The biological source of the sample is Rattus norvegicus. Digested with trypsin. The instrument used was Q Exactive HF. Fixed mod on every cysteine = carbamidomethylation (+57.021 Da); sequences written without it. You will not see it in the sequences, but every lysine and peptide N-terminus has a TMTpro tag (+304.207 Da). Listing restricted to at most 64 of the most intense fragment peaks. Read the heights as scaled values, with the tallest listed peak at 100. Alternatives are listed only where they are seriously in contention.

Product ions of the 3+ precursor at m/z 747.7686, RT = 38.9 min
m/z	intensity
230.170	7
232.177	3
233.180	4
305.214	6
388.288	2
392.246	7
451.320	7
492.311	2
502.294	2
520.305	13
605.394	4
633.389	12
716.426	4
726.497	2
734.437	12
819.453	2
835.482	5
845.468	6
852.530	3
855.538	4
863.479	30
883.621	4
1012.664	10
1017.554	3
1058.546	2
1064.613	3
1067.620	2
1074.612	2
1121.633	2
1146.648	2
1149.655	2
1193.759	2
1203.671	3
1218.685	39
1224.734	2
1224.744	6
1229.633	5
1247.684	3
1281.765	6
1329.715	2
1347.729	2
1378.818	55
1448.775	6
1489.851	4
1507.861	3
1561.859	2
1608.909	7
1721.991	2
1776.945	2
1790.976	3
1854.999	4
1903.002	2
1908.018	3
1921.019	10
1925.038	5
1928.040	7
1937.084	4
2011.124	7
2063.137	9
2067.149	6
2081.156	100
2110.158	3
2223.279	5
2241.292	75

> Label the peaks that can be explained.
305.214	cleaved tag
392.246	b1
451.320	y1
492.311	a2
502.294	b2-H2O
520.305	b2
605.394	a3
633.389	b3
716.426	b4-H2O
734.437	b4
835.482	a5
845.468	b5-H2O
863.479	b5
883.621	y2
1012.664	y3
1017.554	b7
1224.744	y5
1229.633	b9
1281.765	y6
1378.818	y7
1489.851	y8-H2O
1507.861	y8
1608.909	y9
1721.991	y10
1790.976	b11
2241.292	precursor

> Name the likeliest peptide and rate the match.
SQITEPGPDEKK
Assignment confidence: very high
Could also be: -

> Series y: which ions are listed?
y1, y2, y3, y5, y6, y7, y8, y9 and y10.

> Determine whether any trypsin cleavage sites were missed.
Total missed: 1 (after K11).

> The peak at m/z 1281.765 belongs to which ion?
m/z 1281.765: y6, the last 6 residues (GPDEKK), charge 1+.